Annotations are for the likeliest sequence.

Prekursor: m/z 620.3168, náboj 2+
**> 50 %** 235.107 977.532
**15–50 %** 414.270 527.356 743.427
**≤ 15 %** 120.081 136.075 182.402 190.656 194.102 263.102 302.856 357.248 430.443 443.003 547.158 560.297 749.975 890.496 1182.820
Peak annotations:
357.248	y3
414.270	y4
527.356	y5
743.427	y7
890.496	y8
977.532	y9
263.102	b2
235.107	a2
120.081	Imm-F
Interpretation: DFSFTDIGPLK (99%)
Elemental formula: C58H86N12O18 | Calculated monoisotopic mass: 1238.6183 Da | Share of listed intensity explained: 76% | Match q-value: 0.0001 | Measured neutral mass: 1238.619 Da | Order not fixed by the main ion series: D1-F2, T5-D6, P9-K11

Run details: The material is from Arabidopsis thaliana. Experimental condition: strain: Col-0; extract: anti-YFP co-immunoprecipitate. The proteins were cleaved with trypsin. The instrument used was Q Exactive. Charge deconvolution was applied to those fragments whose charge was readable.